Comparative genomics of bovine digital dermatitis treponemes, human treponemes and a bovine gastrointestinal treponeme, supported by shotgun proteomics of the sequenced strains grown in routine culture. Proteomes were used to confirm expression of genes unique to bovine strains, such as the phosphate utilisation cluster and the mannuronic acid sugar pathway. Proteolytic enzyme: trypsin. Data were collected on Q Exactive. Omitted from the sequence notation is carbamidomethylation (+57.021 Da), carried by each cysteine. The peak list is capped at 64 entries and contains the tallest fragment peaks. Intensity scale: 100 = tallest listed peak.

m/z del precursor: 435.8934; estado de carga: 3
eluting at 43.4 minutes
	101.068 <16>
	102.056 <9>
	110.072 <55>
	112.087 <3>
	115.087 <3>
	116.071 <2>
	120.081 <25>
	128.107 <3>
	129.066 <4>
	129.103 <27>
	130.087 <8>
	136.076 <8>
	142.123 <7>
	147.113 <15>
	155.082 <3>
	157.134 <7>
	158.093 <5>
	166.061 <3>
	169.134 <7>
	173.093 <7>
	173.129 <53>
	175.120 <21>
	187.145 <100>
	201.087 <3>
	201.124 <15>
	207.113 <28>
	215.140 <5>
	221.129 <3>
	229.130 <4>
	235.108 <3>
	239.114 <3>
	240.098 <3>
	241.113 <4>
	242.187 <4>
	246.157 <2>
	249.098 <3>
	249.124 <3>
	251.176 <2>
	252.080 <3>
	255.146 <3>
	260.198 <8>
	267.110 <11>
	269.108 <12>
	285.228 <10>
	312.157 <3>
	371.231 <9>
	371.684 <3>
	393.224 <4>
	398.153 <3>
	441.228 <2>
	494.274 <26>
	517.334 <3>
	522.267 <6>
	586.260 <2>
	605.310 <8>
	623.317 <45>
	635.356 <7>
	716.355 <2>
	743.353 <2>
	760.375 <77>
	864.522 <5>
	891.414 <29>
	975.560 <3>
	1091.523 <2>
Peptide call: TLSLMHETFAR
Estimated probability: 99%
Chemical formula: C57H92N16O17S
Matched peaks: 102.056 (immonium E); 110.072 (immonium H); 112.087 (immonium R-NH3); 120.081 (immonium F); 158.093 (y1-NH3); 173.129 (internal LS-CO); 175.120 (y1); 187.145 (a2); 201.124 (internal LS); 215.140 (b2); 221.129 (internal TF-CO); 229.130 (y2-NH3); 239.114 (internal HE-CO); 241.113 (internal MH-CO); 246.157 (y2); 249.098 (internal HE-H2O); 249.124 (internal TF); 267.110 (internal HE); 269.108 (internal MH); 312.157 (y5 2+); 371.684 (y6-H2O 2+); 393.224 (y3); 398.153 (internal MHE); 494.274 (y4); 605.310 (y5-H2O); 623.317 (y5); 743.353 (y6-NH3); 760.375 (y6); 891.414 (y7); 1091.523 (y9)